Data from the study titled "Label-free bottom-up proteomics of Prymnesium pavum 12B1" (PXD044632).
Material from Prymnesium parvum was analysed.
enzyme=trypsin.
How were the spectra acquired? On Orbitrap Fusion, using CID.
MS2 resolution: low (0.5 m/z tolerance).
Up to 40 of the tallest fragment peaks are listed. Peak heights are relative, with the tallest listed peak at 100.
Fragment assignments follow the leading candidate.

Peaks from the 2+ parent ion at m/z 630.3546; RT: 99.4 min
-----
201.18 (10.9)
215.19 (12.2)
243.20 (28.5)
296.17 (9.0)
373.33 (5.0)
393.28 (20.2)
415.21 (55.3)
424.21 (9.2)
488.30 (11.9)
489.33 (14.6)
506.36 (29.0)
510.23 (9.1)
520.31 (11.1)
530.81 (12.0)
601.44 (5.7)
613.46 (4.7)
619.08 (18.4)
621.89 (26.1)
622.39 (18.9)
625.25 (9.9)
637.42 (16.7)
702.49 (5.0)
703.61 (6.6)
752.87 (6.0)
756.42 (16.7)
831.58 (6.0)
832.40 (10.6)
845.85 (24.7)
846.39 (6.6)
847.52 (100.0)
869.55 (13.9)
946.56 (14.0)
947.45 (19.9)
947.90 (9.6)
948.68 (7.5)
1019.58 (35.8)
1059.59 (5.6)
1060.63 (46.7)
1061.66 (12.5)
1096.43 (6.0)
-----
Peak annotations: 243.20 y2-NH3 | 946.56 y8 | 869.55 b8-H2O | 488.30 y4 | 201.18 b2 | 296.17 b3-H2O | 831.58 y7 | 601.44 y5 | 1059.59 y9 | 373.33 y3 | 702.49 y6
Possible peptides: {"VTIDETLDLIK": "almost certain"}
Modified residues: none
Elemental formula: C56H98N12O20
Calculated monoisotopic mass: 1258.7020 Da
Error: -5.9 ppm
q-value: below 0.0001
Precursor neutral mass: 1258.695 Da
Stretches of unproven order: V1-T2, L9-K11